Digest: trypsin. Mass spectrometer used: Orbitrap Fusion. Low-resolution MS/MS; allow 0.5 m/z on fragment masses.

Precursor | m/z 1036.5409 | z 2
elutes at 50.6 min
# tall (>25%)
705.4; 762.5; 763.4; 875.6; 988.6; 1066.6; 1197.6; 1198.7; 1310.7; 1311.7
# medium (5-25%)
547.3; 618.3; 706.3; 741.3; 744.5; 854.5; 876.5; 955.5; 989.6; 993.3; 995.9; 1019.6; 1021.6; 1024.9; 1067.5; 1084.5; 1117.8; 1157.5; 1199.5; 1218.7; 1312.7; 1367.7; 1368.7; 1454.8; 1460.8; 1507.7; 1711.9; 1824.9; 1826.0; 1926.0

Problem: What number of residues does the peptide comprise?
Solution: 20 residues.

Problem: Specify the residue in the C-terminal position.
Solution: Lysine [K].

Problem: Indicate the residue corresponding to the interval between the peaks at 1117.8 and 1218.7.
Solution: With a residue mass of 101.0, threonine (T) matches the gap of 100.9.

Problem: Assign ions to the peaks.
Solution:
  762.5 y8
  1310.7 b12
  1197.6 b11
  988.6 y10
  1311.7 b12 13C
  705.4 y7
  1066.6 b10-H2O
  875.6 y9
  763.4 y8 13C
  1198.7 b11 13C
  1367.7 b13
  989.6 y10 13C
  876.5 y9 13C
  741.3 b7
  1368.7 b13 13C
  955.5 b9
  1218.7 y12
  706.3 y7 13C
  854.5 b8
  547.3 y5
  744.5 y8-H2O
  618.3 y6
  1507.7 b15-H2O
  1084.5 b10
  1460.8 y14
  1826.0 b18 13C
  1117.8 y11
  1454.8 b14
  1824.9 b18
  1711.9 b17
  1926.0 b19

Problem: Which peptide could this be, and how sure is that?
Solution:
1) (pyro)-QASITQELTEIIGSADALTK [0.99]

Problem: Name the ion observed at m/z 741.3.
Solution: m/z 741.3: b7, the first 7 residues (QASITQE), charge 1+.